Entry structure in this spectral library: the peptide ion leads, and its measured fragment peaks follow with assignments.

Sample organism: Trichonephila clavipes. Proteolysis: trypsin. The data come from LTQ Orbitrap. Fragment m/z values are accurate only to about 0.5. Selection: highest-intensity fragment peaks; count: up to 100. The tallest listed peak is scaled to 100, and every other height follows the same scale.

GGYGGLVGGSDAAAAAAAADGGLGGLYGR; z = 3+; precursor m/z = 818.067
368.40 1; 377.01 1; 395.28 23 y3; 396.28 2 y3 M+1; 396.96 1; 477.32 3; 487.22 2 b6-H2O; 505.21 4 b6; 508.35 5 y4; 547.52 2;
565.22 41 y5; 576.36 1; 586.53 2; 587.51 2; 590.47 1; 602.67 4 b15 2+; 604.19 15 b7; 615.44 2; 622.38 42 y6; 623.44 3 y6 M+1;
638.18 8 b16 2+; 638.91 3; 654.19 2; 661.06 5 b8; 673.81 21 b17 2+; 674.51 3; 684.28 1; 688.64 1; 700.79 3; 709.35 29 b18 2+;
717.96 2; 735.52 6; 745.08 22 b19 2+; 746.13 1; 755.60 4; 768.34 1; 782.35 2; 792.62 9 y8; 796.33 1; 800.46 6;
802.35 2 b20 2+; 803.81 2; 805.95 4; 835.77 2; 849.60 7; 861.56 2; 887.52 4 y21-H2O 2+; 897.76 2; 906.86 7 b23-H2O 2+; 909.25 2;
915.68 62 b23 2+; 916.36 38; 917.47 2; 935.38 7 b24-H2O 2+; 939.15 1; 944.56 77 b24 2+; 945.45 4; 958.64 1; 964.11 16 b25-H2O 2+ or y10; 965.86 2;
972.74 25 b25 2+; 974.54 8 y23 2+; 999.78 3; 1017.34 4 y11-H2O; 1018.61 1; 1020.30 3; 1020.99 5; 1022.36 2; 1029.55 100 b26 2+; 1035.42 4 y11;
1051.16 1; 1062.46 3 b13; 1079.22 2; 1088.15 4 y26 2+; 1102.06 16 b27-H2O 2+; 1105.56 4; 1110.82 54 b27 2+; 1111.53 41; 1115.16 2; 1130.61 2 b28-H2O 2+;
1133.49 5 b14; 1139.60 13 b28 2+; 1186.33 1; 1204.51 13 b15; 1227.89 4; 1275.55 5 b16; 1284.75 1; 1346.50 9 b17; 1417.78 3 b18; 1454.27 4;
1488.76 1; 1549.97 2; 1603.42 1; 1617.17 1; 1618.71 1; 1674.47 1; 1699.84 6; 1717.40 42 b22; 1830.88 2; 1938.03 2
P(correct): 99%

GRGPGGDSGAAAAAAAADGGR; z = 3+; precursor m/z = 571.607
215.09 1; 232.24 2 y2; 289.24 11 y3; 343.22 4; 384.28 1; 386.29 4 y4-H2O; 404.27 34 y4; 405.30 2 y4 M+1; 433.50 2; 442.39 2;
455.06 1; 457.45 5 y5-H2O; 460.15 1; 464.02 6; 468.87 4 b12-H2O 2+; 475.29 37 y5; 476.30 3 y5 M+1; 477.90 8 b12 2+ or y12-H2O 2+; 482.09 3 b6; 484.45 2;
499.17 2; 500.40 2; 513.41 28 b13 2+; 526.26 2; 528.32 3 y6-H2O; 534.74 2; 539.92 10 b14-H2O 2+; 546.41 32 y6; 547.49 4 y6 M+1; 553.17 19;
554.12 2; 555.26 3; 559.94 2; 561.95 6; 575.46 3 b15-H2O 2+; 584.50 43 b15 2+; 588.27 6; 597.50 2; 599.36 3 y7-H2O; 605.99 1;
610.97 16 b16-H2O 2+; 617.33 25 y7; 619.90 100 b16 2+; 620.99 2; 627.00 1; 646.46 11 b17-H2O 2+; 655.24 68 b17 2+; 655.91 24; 668.36 1; 670.38 1;
688.46 15 y8; 732.31 2; 739.54 2; 759.46 5 y9; 760.65 2 y9 M+1; 798.53 15; 812.40 2 b10; 826.57 1; 830.47 2 y10; 883.42 2;
954.23 1; 1007.53 8 b13-H2O; 1096.53 53 b14; 1424.48 48 b18; 1481.55 16 b19; 1538.66 11 b20
P(correct): 99%

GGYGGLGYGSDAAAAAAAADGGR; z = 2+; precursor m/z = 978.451
289.28 19 y3; 404.34 20 y4; 475.28 41 y5; 504.89 8; 521.24 19; 539.40 8; 545.36 6 b7-NH3; 546.38 59 y6; 572.54 10; 573.33 9;
576.59 9; 578.36 13; 604.97 16; 617.45 75 y7; 618.41 10 y7 M+1; 623.16 7; 635.44 16; 647.36 9; 688.47 100 y8; 692.28 9;
707.16 23; 718.41 8; 725.28 7; 732.38 11; 747.52 10; 758.51 8; 759.53 92 y9; 779.26 11; 782.39 8 b9; 783.11 8 y18 2+;
803.72 10; 812.68 30; 818.47 7; 829.90 22; 830.64 69 y10; 844.42 15; 851.42 9 b10-H2O; 861.42 18; 870.47 11; 894.26 13;
896.21 7; 900.79 12; 901.52 73 y11; 912.23 32; 920.95 13; 921.63 12 y21 2+; 923.78 7; 932.58 23; 947.38 16; 959.54 24;
960.31 26; 965.41 25; 969.15 23; 1018.62 6; 1036.24 42; 1043.66 39; 1054.41 20; 1075.36 11; 1087.37 9; 1089.43 12;
1090.63 7; 1107.31 48; 1125.50 36; 1137.45 18; 1158.68 25; 1174.80 8 y14; 1178.33 48; 1196.48 45; 1217.43 7; 1222.26 8;
1231.52 32 y15; 1245.43 28; 1249.55 39; 1265.90 18; 1267.60 50; 1278.70 32; 1302.50 15; 1320.57 37; 1338.26 40; 1359.62 35;
1366.42 28; 1391.44 40; 1394.61 11 y16; 1409.20 18; 1409.81 16; 1410.54 20; 1412.53 24; 1416.63 46; 1449.88 7; 1451.70 18 y17;
1462.70 18; 1463.45 13; 1480.23 49; 1533.45 14; 1534.71 12; 1551.45 35; 1620.74 18; 1648.65 10; 1666.53 67; 1677.59 32
P(correct): 99%

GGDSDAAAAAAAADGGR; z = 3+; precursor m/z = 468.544
254.17 5; 267.31 7; 273.71 7 y6 2+; 285.27 6; 289.27 63 y3; 293.04 5; 293.98 5; 302.30 15; 317.06 16 b4; 327.14 6;
335.11 8; 338.36 9; 339.11 5; 346.16 62; 348.24 7; 356.01 8; 358.82 11 b9 2+; 364.74 9; 373.18 9; 374.03 11;
380.34 7 y9 2+; 385.54 15; 391.59 11; 394.25 44 b10 2+; 398.08 7; 400.02 24; 400.80 46; 404.17 100 y4; 408.55 12; 410.48 7;
412.30 6; 413.35 11; 414.11 8; 415.80 7 y10 2+; 420.41 14; 424.32 10; 427.63 32; 429.74 82 b11 2+; 430.66 7; 432.39 12;
433.12 11; 436.31 88; 443.22 18; 445.27 5; 450.16 39; 451.21 81 y11 2+; 456.14 57; 458.67 5; 459.59 8; 461.29 74;
475.43 31 y5; 477.46 6; 484.24 13; 491.38 10; 498.08 7; 500.50 70 b13 2+; 501.26 27; 515.42 12; 516.31 19; 519.85 21;
528.61 33; 532.29 73; 546.26 67 y6; 558.53 5; 569.44 5; 571.78 6; 574.23 29 b7; 579.00 7; 586.26 7; 587.02 18 b15 2+;
587.83 13; 593.03 8; 599.58 6; 603.39 37; 606.18 10; 614.50 7; 615.67 9; 617.32 48 y7; 626.72 6; 643.88 6;
645.11 27; 658.02 13; 659.31 5; 674.29 10 y16 2+; 716.24 14 b9; 717.62 9; 728.93 19; 769.22 11; 782.31 12; 787.37 31 b10;
800.39 24; 809.28 5; 844.06 9; 854.93 7; 858.29 78 b11; 871.40 29; 912.68 5; 929.45 30 b12; 1085.37 24; 1109.68 5
P(correct): 99%